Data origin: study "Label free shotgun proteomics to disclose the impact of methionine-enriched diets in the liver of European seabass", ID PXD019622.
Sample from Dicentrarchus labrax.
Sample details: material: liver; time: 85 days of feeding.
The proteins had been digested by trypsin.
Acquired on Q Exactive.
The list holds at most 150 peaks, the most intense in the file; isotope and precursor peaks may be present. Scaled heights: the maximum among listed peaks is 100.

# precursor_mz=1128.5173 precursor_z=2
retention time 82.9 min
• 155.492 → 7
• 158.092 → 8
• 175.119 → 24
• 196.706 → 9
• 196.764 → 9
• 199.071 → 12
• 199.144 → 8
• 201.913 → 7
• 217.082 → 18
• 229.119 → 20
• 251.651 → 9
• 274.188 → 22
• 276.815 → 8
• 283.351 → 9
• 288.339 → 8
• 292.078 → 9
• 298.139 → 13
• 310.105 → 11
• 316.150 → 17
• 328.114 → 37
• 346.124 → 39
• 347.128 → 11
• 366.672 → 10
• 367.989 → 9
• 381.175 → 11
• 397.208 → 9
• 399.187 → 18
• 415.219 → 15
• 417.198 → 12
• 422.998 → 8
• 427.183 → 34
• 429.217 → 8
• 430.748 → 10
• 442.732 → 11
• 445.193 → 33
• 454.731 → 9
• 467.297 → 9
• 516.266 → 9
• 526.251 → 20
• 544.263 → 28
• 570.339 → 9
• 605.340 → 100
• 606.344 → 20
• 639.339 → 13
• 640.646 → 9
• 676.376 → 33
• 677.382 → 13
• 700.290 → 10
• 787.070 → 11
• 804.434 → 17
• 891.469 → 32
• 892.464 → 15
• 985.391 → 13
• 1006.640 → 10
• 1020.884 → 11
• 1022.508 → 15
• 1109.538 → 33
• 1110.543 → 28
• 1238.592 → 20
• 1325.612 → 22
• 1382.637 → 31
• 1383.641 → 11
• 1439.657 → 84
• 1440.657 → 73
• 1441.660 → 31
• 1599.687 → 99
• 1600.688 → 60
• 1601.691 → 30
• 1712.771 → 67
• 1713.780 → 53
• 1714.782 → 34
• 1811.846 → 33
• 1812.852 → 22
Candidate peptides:
1. ESEVVLC(cam)GGSESMSQAPYAVR | confident, 99%
Formula: C93H150N26O35S2
Monoisotopic mass: 2255.0198 Da
Backbone bonds with an ion: 17 of 20
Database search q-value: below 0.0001
Neutral mass: 2255.020 Da
Order not fixed by the main ion series: E1-S2, P17-A19
Identified fragments: 158.092: y1-NH3 | 175.119: y1 | 199.071: b2-H2O | 199.144: internal VV | 217.082: b2 | 229.119: internal EV | 274.188: y2 | 298.139: internal SEV-H2O | 316.150: internal SEV | 328.114: b3-H2O | 346.124: b3 | 347.128: b3 13C | 415.219: internal SEVV | 417.198: a4 | 427.183: b4-H2O | 445.193: b4 | 516.266: a5 | 526.251: b5-H2O | 544.263: b5 | 605.340: y5 | 606.344: y5 13C | 639.339: b6-H2O | 676.376: y6 | 677.382: y6 13C | 804.434: y7 | 891.469: y8 | 1022.508: y9 | 1109.538: y10 | 1110.543: y10 13C | 1238.592: y11 | 1325.612: y12 | 1382.637: y13 | 1383.641: y13 13C | 1439.657: y14 | 1440.657: y14 13C | 1441.660: y14 13C2 | 1599.687: y15 | 1600.688: y15 13C | 1601.691: y15 13C2 | 1712.771: y16 | 1713.780: y16 13C | 1714.782: y16 13C2 | 1811.846: y17 | 1812.852: y17 13C